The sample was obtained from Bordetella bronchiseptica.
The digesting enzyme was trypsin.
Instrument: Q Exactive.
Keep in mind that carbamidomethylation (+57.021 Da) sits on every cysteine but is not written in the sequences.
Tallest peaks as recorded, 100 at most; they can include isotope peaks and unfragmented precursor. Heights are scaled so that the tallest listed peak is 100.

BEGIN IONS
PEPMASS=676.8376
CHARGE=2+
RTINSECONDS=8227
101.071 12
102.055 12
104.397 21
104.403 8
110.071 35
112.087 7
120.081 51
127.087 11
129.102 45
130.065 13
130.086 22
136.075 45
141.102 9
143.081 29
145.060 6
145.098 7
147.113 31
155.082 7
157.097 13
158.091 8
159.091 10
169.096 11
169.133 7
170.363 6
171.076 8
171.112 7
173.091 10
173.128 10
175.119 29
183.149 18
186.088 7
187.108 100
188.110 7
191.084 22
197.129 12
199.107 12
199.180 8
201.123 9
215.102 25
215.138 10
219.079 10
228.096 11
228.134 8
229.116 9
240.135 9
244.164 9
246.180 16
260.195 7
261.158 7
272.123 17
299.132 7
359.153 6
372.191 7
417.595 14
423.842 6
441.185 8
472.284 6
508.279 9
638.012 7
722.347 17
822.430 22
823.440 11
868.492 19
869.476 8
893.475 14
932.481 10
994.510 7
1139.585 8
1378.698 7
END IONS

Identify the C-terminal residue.
Lysine, K.

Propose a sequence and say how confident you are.
DVGSTAGGTVFDVK [high, 99%]

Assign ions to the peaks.
120.08: immonium F
129.10: y1-H2O
130.09: y1-NH3
147.11: y1
186.09: internal AGG
187.11: a2
188.11: a2 iso1
215.10: b2
246.18: y2
272.12: b3
359.15: b4
508.28: y4
822.43: y8
823.44: y8 iso1
893.48: y9
994.51: y10

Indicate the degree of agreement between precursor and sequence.
Taking 676.8383 as the calculated m/z, the error equals -1.0 ppm.